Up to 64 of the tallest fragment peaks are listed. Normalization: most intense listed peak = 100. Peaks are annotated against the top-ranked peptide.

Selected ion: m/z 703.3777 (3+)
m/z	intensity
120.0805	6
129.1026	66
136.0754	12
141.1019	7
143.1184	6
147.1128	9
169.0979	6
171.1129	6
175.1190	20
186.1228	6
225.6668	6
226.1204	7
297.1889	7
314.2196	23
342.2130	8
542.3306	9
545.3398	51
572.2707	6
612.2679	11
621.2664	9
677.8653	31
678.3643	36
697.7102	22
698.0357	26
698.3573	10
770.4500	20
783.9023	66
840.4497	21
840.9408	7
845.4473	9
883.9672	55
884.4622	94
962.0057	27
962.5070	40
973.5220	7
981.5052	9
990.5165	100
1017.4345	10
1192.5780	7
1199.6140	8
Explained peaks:
175.12 y1
545.34 y5
845.45 y9
677.87 y15^2
783.90 y17^2
840.45 y18^2
883.97 y19^2
962.01 y21^2
990.52 y22^2
186.12 b2
342.21 b4
542.33 b6
981.51 y22-H2O^2
169.10 b2-NH3
226.12 b3-NH3
314.22 a4
697.71 parent-NH3^3
143.12 internal GI-CO
171.11 internal GI
678.36 y15^2+i
884.46 y19^2+i
962.51 y21^2+i
Suggested sequence: KGGVSLPDRPGAGAGAGDGILSR (prob. 90%)
Molecular formula: C88H150N30O30; Monoisotopic mass: 2107.1134 Da; Explained intensity: 74%; Bonds covered: 9 of 22; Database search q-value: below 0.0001; Organism: Solanum lycopersicum; Measured neutral mass: 2107.111 Da; Order taken from the database: G3-V4, P7-D8, R9-A14, G15-D18, G19-S22

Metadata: Derived from Solanum lycopersicum. The sample: strain: Micro-Tom; material: stamens from 10 mm floral buds. The peptides come from proteins digested with trypsin. Instrument used: Q Exactive.